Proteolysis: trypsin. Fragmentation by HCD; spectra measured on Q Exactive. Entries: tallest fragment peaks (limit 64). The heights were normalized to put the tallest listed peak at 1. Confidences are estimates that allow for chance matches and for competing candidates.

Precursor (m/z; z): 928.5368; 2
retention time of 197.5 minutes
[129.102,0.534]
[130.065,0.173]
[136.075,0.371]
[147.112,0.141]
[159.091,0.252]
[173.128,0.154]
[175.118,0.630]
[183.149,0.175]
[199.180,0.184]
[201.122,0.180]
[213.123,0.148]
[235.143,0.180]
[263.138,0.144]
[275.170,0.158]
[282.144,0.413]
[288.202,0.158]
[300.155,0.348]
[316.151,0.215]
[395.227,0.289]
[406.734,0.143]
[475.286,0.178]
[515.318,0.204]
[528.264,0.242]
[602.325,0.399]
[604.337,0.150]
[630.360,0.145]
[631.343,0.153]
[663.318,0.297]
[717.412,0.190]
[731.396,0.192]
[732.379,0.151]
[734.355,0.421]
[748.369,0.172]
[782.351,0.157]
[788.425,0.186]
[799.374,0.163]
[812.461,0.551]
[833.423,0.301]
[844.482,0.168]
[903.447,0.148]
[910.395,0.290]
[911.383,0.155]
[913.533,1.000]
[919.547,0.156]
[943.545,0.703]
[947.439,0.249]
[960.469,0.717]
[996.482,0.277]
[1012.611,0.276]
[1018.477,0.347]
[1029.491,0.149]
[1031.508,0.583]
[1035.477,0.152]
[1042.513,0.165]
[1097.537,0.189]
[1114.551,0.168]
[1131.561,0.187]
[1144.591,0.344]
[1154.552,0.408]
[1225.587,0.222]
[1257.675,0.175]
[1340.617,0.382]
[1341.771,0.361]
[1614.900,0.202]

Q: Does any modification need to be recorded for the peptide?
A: No, there is none to report.

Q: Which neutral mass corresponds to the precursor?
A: The calculation (m/z − 1.00728) × 2 returns 1855.059 Da.

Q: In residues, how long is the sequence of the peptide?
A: Peptide length = 17 residues.

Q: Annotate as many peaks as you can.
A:
129.102,y1-H2O
147.112,y1
275.170,y2
316.151,int(VTD)
475.286,y4
515.318,b5
604.337,y5
717.412,y6
731.396,b7
844.482,b8
913.533,y8
919.547,precursor-H2O 2+
943.545,b9
1012.611,y9
1341.771,y12
1614.900,y15

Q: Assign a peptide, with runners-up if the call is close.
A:
1) KISSVTDLVPVLETVQK, 99%